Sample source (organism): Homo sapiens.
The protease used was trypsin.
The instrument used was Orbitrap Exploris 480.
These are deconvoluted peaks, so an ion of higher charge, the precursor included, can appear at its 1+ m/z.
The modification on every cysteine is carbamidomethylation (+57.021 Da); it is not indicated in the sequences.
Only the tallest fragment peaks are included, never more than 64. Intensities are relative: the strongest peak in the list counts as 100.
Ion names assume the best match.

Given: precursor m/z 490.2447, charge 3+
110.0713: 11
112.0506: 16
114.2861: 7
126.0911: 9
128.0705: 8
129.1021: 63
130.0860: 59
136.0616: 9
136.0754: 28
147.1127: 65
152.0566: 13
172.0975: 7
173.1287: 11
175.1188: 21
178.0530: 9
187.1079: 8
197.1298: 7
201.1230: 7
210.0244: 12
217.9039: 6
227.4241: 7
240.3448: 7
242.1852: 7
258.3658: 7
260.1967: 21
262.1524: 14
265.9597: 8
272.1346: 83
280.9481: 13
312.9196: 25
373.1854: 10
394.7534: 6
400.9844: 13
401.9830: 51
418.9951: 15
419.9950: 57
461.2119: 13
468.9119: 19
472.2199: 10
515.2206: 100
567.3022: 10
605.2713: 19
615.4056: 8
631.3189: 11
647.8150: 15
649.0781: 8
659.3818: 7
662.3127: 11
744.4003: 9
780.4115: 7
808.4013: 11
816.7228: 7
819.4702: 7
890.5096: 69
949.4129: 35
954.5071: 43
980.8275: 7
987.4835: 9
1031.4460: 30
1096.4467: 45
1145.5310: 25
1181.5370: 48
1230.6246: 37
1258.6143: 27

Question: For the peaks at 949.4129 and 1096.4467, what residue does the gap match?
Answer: The gap equals 147.0338 and corresponds to methionine (M) with oxidation, which has a residue mass of 147.0354.

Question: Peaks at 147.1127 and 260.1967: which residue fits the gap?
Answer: Difference 113.0840, in line with leucine or isoleucine (L/I) (residue mass 113.0841).

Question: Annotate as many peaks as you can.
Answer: 147.1127 y1; 260.1967 y2; 954.5071 y7; 272.1346 b2; 515.2206 b5; 949.4129 b8; 1096.4467 b9; 605.2713 b10++; 129.1021 y1-H2O; 130.0860 y1-NH3; 242.1852 y2-H2O; 890.5096 y7-CH4SO; 1145.5310 b10-CH4SO; 1258.6143 b11-CH4SO; 468.9119 parent-CH4SO+++; 136.0754 Y immonium

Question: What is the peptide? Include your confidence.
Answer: RN[Deamidated]GADYRDM[Oxidation]ILK (very high)

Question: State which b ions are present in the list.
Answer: b2, b5, b8, b9 and b10.

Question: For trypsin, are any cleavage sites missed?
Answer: Missed after R1 and R7; count 2.